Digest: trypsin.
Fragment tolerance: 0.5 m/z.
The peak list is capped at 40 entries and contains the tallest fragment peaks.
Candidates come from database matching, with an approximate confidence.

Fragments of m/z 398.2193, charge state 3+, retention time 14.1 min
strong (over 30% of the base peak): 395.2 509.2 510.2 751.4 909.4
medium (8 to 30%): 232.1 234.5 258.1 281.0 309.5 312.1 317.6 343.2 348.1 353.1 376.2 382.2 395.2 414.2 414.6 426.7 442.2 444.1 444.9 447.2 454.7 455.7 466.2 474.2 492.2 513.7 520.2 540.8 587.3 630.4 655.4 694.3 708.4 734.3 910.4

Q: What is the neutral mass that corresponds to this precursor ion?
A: 1191.636 Da [(m/z − 1.00728) × 3].

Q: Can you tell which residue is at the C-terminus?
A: Arginine, symbol R.

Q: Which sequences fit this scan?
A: LGLSAK[GG]NYGR
P(correct): 99%

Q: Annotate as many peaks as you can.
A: 232.1 -> y(2), 343.2 -> a(4) or b(6)(2+), 376.2 -> y(5)(2+), 395.2 -> y(3), 442.2 -> b(5), 492.2 -> y(4)-NH3, 509.2 -> y(4), 540.8 -> y(9)(2+), 734.3 -> y(5)-NH3, 751.4 -> y(5), 909.4 -> y(7), 910.4 -> y(7) isotope

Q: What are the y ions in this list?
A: y2, y3, y4, y5, y7 and y9.

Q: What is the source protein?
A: Ribulose bisphosphate carboxylase large chain (rbcL, P00878), residues 178 to 187.